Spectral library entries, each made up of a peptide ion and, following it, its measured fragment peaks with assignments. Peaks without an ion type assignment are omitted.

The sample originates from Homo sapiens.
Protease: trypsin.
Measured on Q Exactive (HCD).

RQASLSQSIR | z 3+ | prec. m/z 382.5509
198.087/0.061 "internal SQ-H2O"
201.123/0.100 "internal SL"
213.116/0.111 "b4-H2O^2"
216.098/0.122 "internal SQ"
222.121/0.041 "b4^2"
243.146/0.067 "y4-H2O^2"
257.172/0.053 "a2"
268.140/0.091 "b2-NH3"
271.176/0.089 "y2-NH3"
285.120/0.061 "internal SQS-H2O"
285.167/0.326 "b2"
288.203/0.143 "y2"
303.129/0.050 "internal SQS"
322.183/0.029 "b6^2"
328.209/0.243 "a3"
339.176/0.040 "b3-NH3"
356.203/0.332 "b3"
358.208/0.089 "y3-NH3"
375.235/0.674 "y3"
415.241/0.463 "a4"
425.225/0.480 "b4-H2O"
443.236/1.000 "b4"
485.284/0.089 "y4-H2O"
486.267/0.368 "b9^2"
503.294/0.450 "y4"
528.325/0.644 "a5"
538.309/0.022 "b5-H2O"
556.322/0.343 "b5"
572.314/0.108 "y5-H2O"
573.301/0.107 "y5-NH3"
590.326/0.685 "y5"
615.358/0.085 "a6"
625.341/0.131 "b6-H2O"
643.355/0.067 "b6"
703.409/0.080 "y6"
Assignment confidence: 99%

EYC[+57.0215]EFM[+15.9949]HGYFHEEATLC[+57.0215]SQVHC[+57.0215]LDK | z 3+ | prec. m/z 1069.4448
246.126/0.140 "internal LC[+57.0215]-CO"
262.139/0.265 "y2"
265.118/0.760 "a2"
267.107/0.161 "internal HE"
274.121/0.132 "internal LC[+57.0215]"
275.103/0.166 "b2-H2O"
285.134/0.130 "internal FH"
290.080/0.358 "internal C[+57.0215]E"
293.113/0.122 "b2"
298.097/0.340 "internal HC[+57.0215]"
375.223/0.161 "y3"
376.129/0.117 "internal C[+57.0215]SQ"
389.148/0.159 "internal C[+57.0215]LD"
397.164/0.113 "internal VHC[+57.0215]"
435.134/0.436 "b3-H2O"
437.148/0.184 "internal C[+57.0215]EF"
453.145/0.216 "b3"
505.219/0.144 "internal HGYF"
526.204/0.300 "internal HC[+57.0215]LD"
535.255/0.738 "y4"
564.173/0.169 "b4-H2O"
654.310/0.104 "y5-H2O"
672.314/1.000 "y5"
759.288/0.109 "b11^2"
771.388/0.316 "y6"
879.326/0.112 "b13-H2O^2"
965.370/0.130 "b15-H2O^2"
986.472/0.302 "y8"
1146.501/0.544 "y9"
1233.447/0.102 "b9"
1259.591/0.280 "y10"
1360.643/0.252 "y11"
1380.491/0.123 "b10"
1431.670/0.235 "y12"
1543.679/0.133 "y13-NH3"
1560.711/0.202 "y13"
1689.748/0.135 "y14"
Assignment confidence: 99%

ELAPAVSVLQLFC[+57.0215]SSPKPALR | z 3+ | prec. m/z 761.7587
187.108/0.183 "internal VS"
214.155/0.068 "internal LQ-CO"
215.139/0.791 "a2"
225.123/0.148 "b2-H2O"
226.155/0.149 "internal PK"
240.134/0.184 "internal APA"
242.150/0.345 "internal LQ"
243.134/0.379 "b2"
258.145/0.058 "internal AVS"
268.166/0.438 "internal PAV"
282.181/0.109 "internal LAP"
286.176/0.056 "a3"
288.203/0.057 "y2"
300.192/0.102 "internal SVL"
339.203/0.077 "internal APAV"
341.219/0.097 "internal VLQ"
355.198/0.157 "internal PAVS"
355.235/0.063 "internal LQL"
393.213/0.120 "b4-H2O"
410.238/0.068 "internal SPKP"
428.250/0.091 "internal SVLQ"
439.267/0.073 "y4-NH3"
454.263/0.084 "internal PAVSV"
456.293/0.472 "y4"
464.252/0.067 "b5-H2O"
508.271/0.091 "y9^2"
567.353/0.089 "internal PAVSVL"
581.803/0.112 "y10^2"
584.387/0.067 "y5"
638.346/0.154 "y11^2"
681.442/0.512 "y6"
693.369/0.060 "y12-H2O^2"
693.866/0.133 "y12-NH3^2"
702.377/0.100 "y12^2"
758.917/0.162 "y13^2"
768.474/0.265 "y7"
851.970/0.129 "y15^2"
855.505/0.472 "y8"
901.509/0.078 "y16^2"
1015.536/0.739 "y9"
1145.588/0.065 "y10-NH3"
1162.604/1.000 "y10"
1275.689/0.677 "y11"
1386.728/0.131 "y12-NH3"
1403.748/0.400 "y12"
1516.832/0.355 "y13"
1615.906/0.062 "y14"
1702.934/0.118 "y15"
Assignment confidence: 99%

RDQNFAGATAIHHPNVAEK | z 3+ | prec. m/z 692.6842
212.103/0.580 "internal PN"
235.118/0.133 "internal HP"
247.131/0.104 "internal HH-CO"
258.144/0.325 "y2-H2O"
272.135/0.107 "b2"
275.125/0.254 "internal HH"
276.156/0.142 "y2"
311.171/0.389 "internal PNV"
331.153/0.244 "b5^2"
347.193/0.255 "y3"
382.208/0.177 "internal PNVA"
395.185/0.088 "b7^2"
397.712/0.076 "y7^2"
446.261/0.119 "y4"
466.242/0.091 "y8^2"
472.222/0.162 "b9-H2O^2"
481.225/0.095 "b9^2"
507.740/0.103 "b10-H2O^2"
511.247/0.142 "internal PNVAE"
514.236/0.463 "b4"
560.298/0.211 "y5"
633.310/0.147 "b12-NH3^2"
641.816/0.232 "b12^2"
657.356/1.000 "y6"
661.302/0.304 "b5"
710.348/0.195 "b13^2"
732.340/0.256 "b6"
776.406/0.226 "y7-H2O"
789.360/0.453 "b7"
794.415/0.279 "y7"
815.894/0.153 "b15^2"
816.398/0.180 "b15^2 isotope"
832.410/0.180 "a8"
860.399/0.301 "b8"
931.479/0.176 "y8"
933.458/0.135 "a9"
943.437/0.182 "b9-H2O"
961.452/0.180 "b9"
1004.489/0.366 "a10"
1015.465/0.081 "b10-NH3"
1032.485/0.614 "b10"
1117.575/0.775 "a11"
1128.555/0.085 "b11-NH3"
1145.569/0.694 "b11"
1254.638/0.199 "a12"
1282.631/0.442 "b12"
1419.684/0.143 "b13"
Assignment confidence: 99%